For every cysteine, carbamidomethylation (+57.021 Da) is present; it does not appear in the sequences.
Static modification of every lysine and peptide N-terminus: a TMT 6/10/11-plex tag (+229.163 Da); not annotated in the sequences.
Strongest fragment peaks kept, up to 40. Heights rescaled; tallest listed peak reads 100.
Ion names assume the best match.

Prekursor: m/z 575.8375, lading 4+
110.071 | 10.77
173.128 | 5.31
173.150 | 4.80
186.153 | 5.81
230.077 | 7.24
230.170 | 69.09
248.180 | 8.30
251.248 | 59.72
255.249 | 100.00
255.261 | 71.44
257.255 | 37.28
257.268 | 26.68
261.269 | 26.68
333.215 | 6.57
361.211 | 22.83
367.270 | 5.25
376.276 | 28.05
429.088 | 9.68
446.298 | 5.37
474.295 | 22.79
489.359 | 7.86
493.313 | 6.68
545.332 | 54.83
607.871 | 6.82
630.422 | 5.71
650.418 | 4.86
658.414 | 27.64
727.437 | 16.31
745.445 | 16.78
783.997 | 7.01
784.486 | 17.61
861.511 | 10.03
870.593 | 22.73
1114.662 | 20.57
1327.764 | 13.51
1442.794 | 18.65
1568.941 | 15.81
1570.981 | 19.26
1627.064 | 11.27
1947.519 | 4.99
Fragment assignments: 110.071 (imm H), 230.170 (whole tag), 333.215 (a1), 361.211 (b1), 367.270 (y2^2+), 376.276 (y1), 446.298 (a2), 474.295 (b2), 493.313 (y4^2+), 545.332 (b3), 630.422 (a4), 658.414 (b4), 727.437 (b5-H2O), 745.445 (b5), 870.593 (y3), 1114.662 (y5), 1327.764 (y7), 1442.794 (y8)
Leading candidate: MIALSIDNVEDHKK
Match confidence: 0.99
Other possibilities: none
Modified residues: only the fixed ones | Formula: C93[13C]12H177N22[15N]3O29S | Theoretical neutral mass: 2299.3178 Da | Backbone bonds with an ion: 12 of 13 | From protein: Peroxiredoxin-6 (A0A3Q2E494) | Organism: Cyprinodon variegatus | Measured neutral mass: 2299.321 Da

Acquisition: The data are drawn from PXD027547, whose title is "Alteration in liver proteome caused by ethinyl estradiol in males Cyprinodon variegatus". Organism: Cyprinodon variegatus. The peptides result from digestion with trypsin. Spectra from LTQ Orbitrap Elite.